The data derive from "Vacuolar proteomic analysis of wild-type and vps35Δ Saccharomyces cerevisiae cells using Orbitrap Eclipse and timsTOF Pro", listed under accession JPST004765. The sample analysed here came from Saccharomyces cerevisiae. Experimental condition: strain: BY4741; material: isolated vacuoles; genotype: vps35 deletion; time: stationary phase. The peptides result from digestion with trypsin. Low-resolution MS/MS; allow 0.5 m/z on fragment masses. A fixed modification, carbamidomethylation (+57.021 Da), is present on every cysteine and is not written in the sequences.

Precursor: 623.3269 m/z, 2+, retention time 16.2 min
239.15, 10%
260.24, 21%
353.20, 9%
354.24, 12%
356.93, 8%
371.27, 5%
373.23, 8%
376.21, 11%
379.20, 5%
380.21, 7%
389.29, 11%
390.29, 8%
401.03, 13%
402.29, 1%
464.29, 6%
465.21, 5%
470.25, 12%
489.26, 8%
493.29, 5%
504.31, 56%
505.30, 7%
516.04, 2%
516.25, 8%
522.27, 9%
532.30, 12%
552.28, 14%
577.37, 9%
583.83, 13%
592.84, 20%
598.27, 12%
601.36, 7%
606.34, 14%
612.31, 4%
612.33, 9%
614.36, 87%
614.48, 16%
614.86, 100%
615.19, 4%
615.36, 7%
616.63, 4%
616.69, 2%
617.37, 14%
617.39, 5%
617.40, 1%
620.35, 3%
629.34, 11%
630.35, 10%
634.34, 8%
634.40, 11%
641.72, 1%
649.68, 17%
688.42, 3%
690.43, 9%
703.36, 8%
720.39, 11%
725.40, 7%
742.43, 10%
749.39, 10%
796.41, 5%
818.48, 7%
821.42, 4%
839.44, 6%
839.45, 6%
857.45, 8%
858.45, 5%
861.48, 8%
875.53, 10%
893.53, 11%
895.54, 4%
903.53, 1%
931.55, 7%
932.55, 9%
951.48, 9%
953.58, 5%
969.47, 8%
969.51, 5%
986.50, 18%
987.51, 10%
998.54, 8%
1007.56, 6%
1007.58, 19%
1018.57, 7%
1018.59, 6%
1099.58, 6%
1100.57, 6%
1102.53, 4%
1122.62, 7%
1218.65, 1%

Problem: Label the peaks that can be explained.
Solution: y2 +LK at 260.24 | y3 +E at 389.29 | y4 +D at 504.31 | y5 +L at 617.37 | y7 +YL at 893.53 | y8 +N at 1007.58 | b2 +HT at 239.15 | b3 +N at 353.20 | b4 +Y at 516.25 | b5 +L at 629.34 | b6 +L at 742.43 | b7 +D at 857.45 | b8 +E at 986.50 | b9 +L at 1099.58 | y3-H2O at 371.27 | y7-H2O at 875.53 | b5-NH3 at 612.33 | b6-NH3 at 725.40 | b7-H2O at 839.44 | b8-NH3 at 969.47 | a5 at 601.36 | precursor-H2O(2+) at 614.36 | y4 M+1 at 505.30 | b7 M+1 at 858.45 | b8 M+1 at 987.51

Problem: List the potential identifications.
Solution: HTNYLLDELK
Reliability: very high

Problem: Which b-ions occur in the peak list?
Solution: b2, b3, b4, b5, b6, b7, b8 and b9.

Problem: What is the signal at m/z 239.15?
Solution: For m/z 239.15, the assignment is b2: the first 2 residues (HT), charge 1+.